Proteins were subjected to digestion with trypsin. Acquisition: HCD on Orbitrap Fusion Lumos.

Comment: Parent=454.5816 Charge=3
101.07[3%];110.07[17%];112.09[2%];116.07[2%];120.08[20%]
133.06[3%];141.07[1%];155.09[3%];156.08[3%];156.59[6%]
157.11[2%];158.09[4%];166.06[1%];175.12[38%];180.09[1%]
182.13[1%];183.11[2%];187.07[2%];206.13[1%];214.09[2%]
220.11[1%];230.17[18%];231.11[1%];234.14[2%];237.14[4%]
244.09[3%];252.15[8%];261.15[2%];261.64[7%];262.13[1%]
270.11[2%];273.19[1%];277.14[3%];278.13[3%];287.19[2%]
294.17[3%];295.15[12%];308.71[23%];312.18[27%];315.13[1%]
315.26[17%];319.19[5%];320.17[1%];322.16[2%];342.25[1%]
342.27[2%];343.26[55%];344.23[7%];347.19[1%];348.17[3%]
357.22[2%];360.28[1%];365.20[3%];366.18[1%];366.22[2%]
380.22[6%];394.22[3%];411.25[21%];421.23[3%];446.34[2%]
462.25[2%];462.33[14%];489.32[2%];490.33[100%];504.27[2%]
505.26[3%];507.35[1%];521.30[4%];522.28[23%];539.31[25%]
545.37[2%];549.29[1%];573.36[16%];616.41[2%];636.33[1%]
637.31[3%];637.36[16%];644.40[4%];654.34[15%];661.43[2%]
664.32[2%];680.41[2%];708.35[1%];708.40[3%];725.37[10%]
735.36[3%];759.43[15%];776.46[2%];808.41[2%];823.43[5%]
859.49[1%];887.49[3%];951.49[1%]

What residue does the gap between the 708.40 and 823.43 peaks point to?
The interval measures 115.03 and matches aspartate (D), residue mass 115.03.

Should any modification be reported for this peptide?
Yes, it carries a TMT 6/10/11-plex tag on the N-terminus and oxidation on M3.

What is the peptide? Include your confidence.
[+229.1629]-IFM[+15.9949]ADQVHR
Match probability: 0.99

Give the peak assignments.
b2: 490.33
b1: 343.26
y1: 175.12
y2: 312.18
y4: 539.31
y4-17: 522.28
y3: 411.25
Imm-F: 120.08
cleaved tag: 230.17
Imm-H: 110.07
a1: 315.26
b3-64: 573.36
b3: 637.36
y5: 654.34
b5-64: 759.43
a2: 462.33
y2-17: 295.15
y6: 725.37
y4-17^2: 261.64
y2^2: 156.59
b5: 823.43
b4-64: 644.40
y1-17: 158.09
internal VH: 237.14
y4-18: 521.30
y2-18: 294.17
internal DQ: 244.09
Imm-Q: 101.07
b4: 708.40
y5-17: 637.31
internal QVH: 365.20
y3-17: 394.22
b6-64: 887.49
internal AD: 187.07
y1-18: 157.11
y7-64: 808.41
Imm-R-17: 112.09
a4: 680.41
y6-17: 708.35
b6: 951.49
internal ADQ: 315.13
y5-18: 636.33
y3^2: 206.13

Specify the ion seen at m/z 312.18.
m/z 312.18 corresponds to y2, i.e. the last 2 residues (HR), charge 1+.

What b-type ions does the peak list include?
b1, b2, b3, b4, b5 and b6.